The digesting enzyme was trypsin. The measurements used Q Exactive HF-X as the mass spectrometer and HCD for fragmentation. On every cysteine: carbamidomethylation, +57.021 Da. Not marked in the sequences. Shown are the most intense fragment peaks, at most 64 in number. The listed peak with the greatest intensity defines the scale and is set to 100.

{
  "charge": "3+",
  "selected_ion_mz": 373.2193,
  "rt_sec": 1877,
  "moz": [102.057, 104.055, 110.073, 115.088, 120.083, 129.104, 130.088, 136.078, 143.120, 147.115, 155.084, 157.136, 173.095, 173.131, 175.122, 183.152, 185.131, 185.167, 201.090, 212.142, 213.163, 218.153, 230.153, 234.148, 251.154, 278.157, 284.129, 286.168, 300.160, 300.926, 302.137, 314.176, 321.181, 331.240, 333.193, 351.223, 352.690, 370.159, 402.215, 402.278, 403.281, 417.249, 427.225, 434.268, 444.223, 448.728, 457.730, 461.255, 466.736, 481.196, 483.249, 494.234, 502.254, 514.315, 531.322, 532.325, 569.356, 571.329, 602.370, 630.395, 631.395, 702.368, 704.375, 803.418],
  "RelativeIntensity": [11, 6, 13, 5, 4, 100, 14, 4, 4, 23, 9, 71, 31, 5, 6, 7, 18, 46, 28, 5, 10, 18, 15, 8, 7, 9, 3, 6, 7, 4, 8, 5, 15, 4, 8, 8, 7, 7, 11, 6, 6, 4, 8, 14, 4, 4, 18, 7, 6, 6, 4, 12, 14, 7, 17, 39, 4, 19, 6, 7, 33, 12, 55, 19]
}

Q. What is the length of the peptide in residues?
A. It has 10 residues.

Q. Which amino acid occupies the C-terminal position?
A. K, that is, lysine.

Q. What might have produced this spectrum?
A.
1) AITKPISEMK 99%

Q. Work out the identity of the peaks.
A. [(102.057, "immonium E"), (104.055, "immonium M"), (129.104, "y1-H2O"), (130.088, "y1-NH3"), (147.115, "y1"), (157.136, "a2"), (185.131, "b2"), (278.157, "y2"), (352.690, "y6++"), (427.225, "int PISE"), (494.234, "y4"), (704.375, "y6")]
Likely interfering peptide: IVEAIAK (2+), giving b2 213.163, y2 218.153, y3 331.240, y4 402.278, y5 531.322, y6 630.395